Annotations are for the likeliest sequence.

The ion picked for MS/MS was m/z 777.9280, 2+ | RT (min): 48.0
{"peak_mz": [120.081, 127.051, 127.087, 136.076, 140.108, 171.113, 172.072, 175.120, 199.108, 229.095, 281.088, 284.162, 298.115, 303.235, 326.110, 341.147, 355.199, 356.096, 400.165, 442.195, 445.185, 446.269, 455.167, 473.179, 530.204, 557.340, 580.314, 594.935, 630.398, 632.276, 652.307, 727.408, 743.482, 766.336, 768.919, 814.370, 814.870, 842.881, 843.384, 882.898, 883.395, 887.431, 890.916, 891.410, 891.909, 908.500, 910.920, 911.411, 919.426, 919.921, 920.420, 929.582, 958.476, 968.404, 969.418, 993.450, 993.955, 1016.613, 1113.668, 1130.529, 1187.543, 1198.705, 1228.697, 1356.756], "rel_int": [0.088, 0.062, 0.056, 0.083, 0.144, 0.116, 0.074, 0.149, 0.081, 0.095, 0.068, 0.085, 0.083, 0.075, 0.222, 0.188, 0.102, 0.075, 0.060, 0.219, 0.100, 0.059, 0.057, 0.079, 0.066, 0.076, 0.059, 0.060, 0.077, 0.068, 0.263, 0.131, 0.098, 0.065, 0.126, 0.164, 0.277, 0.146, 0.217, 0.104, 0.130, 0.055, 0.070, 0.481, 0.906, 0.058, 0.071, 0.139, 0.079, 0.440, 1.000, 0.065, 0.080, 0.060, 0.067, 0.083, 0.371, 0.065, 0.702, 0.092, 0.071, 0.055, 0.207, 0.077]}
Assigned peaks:
171.113	a2
175.120	y1
199.108	b2
341.147	internal PQD
442.195	b4
557.340	y9^2
630.398	y4
727.408	y12^2
743.482	y5
768.919	parent-18^2
929.582	y7
1016.613	y8
1113.668	y9
1228.697	y10
1356.756	y11
Ranked matches:
* TPQDPSSVLK[Propionyl]K[Propionyl]SR (0.90)
Modifications: propionylation on K10 and propionylation on K11 | Calculated monoisotopic mass: 1553.8413 Da | Precursor mass error: +0.1 ppm | Intensity explained: 24% | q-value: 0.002 | Protein: Guanine nucleotide-binding protein-like 1 (GNL1, P36915) | Location: 263-275 | Observed mass: 1553.841 Da | Stretches of unproven order: S7-V8, K10-S12

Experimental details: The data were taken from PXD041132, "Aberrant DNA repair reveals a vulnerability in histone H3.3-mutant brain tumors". Sample: Homo sapiens. Sample details: strain: U2OS; material: cells (histone gel bands from total extract). The proteins were cleaved with trypsin. Spectra were acquired by HCD fragmentation; the instrument was Q Exactive HF.